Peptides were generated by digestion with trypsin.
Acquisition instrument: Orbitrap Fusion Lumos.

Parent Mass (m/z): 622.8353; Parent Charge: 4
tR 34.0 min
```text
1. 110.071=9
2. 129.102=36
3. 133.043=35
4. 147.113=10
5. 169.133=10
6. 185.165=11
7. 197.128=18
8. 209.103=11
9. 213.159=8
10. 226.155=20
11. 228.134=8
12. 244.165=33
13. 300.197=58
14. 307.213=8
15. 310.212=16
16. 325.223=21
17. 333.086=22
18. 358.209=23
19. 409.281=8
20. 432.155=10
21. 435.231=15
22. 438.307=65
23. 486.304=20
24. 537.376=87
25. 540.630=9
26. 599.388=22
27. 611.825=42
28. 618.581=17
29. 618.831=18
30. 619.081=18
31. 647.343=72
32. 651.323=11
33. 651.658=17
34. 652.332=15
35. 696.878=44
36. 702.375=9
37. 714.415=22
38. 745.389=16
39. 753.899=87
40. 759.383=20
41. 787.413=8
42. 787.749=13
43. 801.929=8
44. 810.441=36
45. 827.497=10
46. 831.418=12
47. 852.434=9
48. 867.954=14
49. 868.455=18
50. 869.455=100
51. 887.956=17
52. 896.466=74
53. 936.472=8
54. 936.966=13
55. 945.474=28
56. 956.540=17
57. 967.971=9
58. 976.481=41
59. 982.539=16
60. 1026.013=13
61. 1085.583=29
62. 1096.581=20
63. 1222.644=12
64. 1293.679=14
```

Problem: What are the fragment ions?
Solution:
  110.071 imm(H)
  129.102 y1-H2O
  133.043 imm(C(cam))
  147.113 y1
  169.133 internal PV-CO
  185.165 internal VI-CO
  197.128 internal PV
  209.103 internal AH
  213.159 internal VI
  226.155 b2
  228.134 internal LN
  244.165 y2
  300.197 y5++
  307.213 b3-H2O
  310.212 internal PVI
  325.223 b3
  333.086 internal C[+57.0215]GD
  358.209 y3
  409.281 internal PVIV
  432.155 internal VC[+57.0215]GD
  435.231 b8++
  438.307 b4
  486.304 y4
  537.376 b5
  540.630 y14+++
  599.388 y5
  611.825 y10++
  618.581 prec-NH3++++
  618.831 prec-NH3++++ iso1
  619.081 prec-NH3++++ iso2
  647.343 y11++
  651.323 y17+++
  651.658 y17+++ iso1
  696.878 y12++
  702.375 b13++
  714.415 y6
  745.389 y13-NH3++
  753.899 y13++
  787.413 y21+++
  787.749 y21+++ iso1
  801.929 y14-NH3++
  810.441 y14++
  827.497 y7
  831.418 b15++
  852.434 b8-NH3
  867.954 y15++
  868.455 y15++ iso1
  869.455 b8
  887.956 b16++
  896.466 y16++
  936.472 b17-H2O++
  936.966 b17-NH3++
  945.474 b17++
  956.540 y8
  967.971 y17-NH3++
  976.481 y17++
  982.539 b9
  1026.013 y18++
  1085.583 y9
  1096.581 b10
  1222.644 y10
  1293.679 y11

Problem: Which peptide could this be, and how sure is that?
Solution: KPVIVC[+57.0215]GDLNVAHEEIDLKNPK
Assignment confidence: 0.99
Could also be: none